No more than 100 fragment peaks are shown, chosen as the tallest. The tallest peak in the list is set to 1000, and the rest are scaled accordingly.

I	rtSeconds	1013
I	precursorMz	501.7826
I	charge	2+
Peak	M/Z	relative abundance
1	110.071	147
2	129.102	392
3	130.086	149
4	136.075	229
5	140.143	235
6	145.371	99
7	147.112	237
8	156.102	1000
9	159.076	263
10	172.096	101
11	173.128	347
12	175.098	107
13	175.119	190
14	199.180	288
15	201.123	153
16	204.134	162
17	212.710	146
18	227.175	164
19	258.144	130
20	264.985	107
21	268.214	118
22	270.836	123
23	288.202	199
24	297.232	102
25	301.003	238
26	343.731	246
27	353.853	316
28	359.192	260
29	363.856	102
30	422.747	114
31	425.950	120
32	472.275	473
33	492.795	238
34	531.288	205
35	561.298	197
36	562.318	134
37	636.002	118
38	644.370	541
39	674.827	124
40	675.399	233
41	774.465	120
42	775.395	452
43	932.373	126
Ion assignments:
- y1-H2O, 129.102
- y1-NH3, 130.086
- y1, 147.112
- b2, 159.076
- y2, 204.134
- b3, 359.192
- y7^2, 422.747
- b4, 472.275
- y5, 531.288
- y6, 644.370
Sequence: TGK(+72.02)INNVGK
Conf.: fairly confident, 90%
Lower-ranked matches: none
Modified residues: lactylation on K3 | Formula: C42H75N13O15 | Error: +0.1 ppm | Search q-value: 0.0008

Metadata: The biological material was derived from Frankliniella sp. BIOUG14947-G11. The sample: material: whole insect; extract: anti-lactyllysine immunoaffinity enrichment. Cleaved with trypsin. The measurements used Q Exactive HF as the mass spectrometer and HCD for fragmentation.